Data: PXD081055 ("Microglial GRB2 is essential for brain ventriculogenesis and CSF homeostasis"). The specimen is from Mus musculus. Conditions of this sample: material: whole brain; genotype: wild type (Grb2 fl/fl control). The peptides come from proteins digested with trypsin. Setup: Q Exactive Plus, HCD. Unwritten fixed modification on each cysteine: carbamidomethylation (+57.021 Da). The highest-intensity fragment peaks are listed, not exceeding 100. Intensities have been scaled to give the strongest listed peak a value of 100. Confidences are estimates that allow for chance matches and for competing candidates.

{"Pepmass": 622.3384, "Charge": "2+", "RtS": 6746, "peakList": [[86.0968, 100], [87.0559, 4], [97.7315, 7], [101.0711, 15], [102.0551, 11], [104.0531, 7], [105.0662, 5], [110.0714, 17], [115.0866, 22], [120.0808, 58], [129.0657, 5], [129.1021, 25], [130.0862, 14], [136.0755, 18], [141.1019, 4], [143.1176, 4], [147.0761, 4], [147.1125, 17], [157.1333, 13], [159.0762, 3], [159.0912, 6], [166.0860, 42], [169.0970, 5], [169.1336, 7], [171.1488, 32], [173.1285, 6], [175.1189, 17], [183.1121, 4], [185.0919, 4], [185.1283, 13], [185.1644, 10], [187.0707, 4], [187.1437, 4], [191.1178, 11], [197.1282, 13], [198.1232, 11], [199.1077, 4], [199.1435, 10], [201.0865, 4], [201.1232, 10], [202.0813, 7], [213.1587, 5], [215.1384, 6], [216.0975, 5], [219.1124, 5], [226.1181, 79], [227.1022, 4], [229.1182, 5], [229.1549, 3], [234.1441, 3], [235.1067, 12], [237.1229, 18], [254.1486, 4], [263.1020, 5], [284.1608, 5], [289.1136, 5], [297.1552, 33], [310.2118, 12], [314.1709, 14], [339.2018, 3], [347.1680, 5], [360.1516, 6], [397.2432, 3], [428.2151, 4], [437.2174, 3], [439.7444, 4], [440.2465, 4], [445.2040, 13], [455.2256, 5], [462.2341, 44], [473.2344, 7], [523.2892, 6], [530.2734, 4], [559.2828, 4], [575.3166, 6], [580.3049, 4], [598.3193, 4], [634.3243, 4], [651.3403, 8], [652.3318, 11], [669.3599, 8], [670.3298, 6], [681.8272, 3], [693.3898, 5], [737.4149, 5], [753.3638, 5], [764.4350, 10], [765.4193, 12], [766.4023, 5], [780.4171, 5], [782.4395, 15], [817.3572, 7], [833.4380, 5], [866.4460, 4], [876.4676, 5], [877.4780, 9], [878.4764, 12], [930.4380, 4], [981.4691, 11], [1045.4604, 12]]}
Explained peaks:
* 166.09 = y1
* 237.12 = y2
* 462.23 = y4
* 575.32 = y5
* 185.13 = b2
* 473.23 = b5
* 669.36 = b7
* 782.44 = b8
* 219.11 = y2-H2O
* 347.17 = y3-H2O
* 445.20 = y4-NH3
* 254.15 = b3-H2O
* 455.23 = b5-H2O
* 651.34 = b7-H2O
* 652.33 = b7-NH3
* 764.44 = b8-H2O
* 765.42 = b8-NH3
* 157.13 = a2
* 284.16 = internal SPV
* 289.11 = internal SNS
* 297.16 = internal PQA
* 310.21 = internal PVL
* 339.20 = internal LPQ
* 360.15 = internal ASNS
* 397.24 = internal SPVL
* 86.10 = imm(L/I)
* 87.06 = imm(N)
* 101.07 = imm(Q)
* 120.08 = imm(F)
Best hit: LASNSPVLPQAF (very strong, 99%)
Modified residues: none | Elemental formula: C57H90N14O17 | Monoisotopic mass: 1242.6608 Da | Error: +1.1 ppm | Share of listed intensity explained: 44% | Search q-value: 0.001 | From protein: 26S proteasome non-ATPase regulatory subunit 9 (Psmd9, Q9CR00) | Precursor neutral mass: 1242.662 Da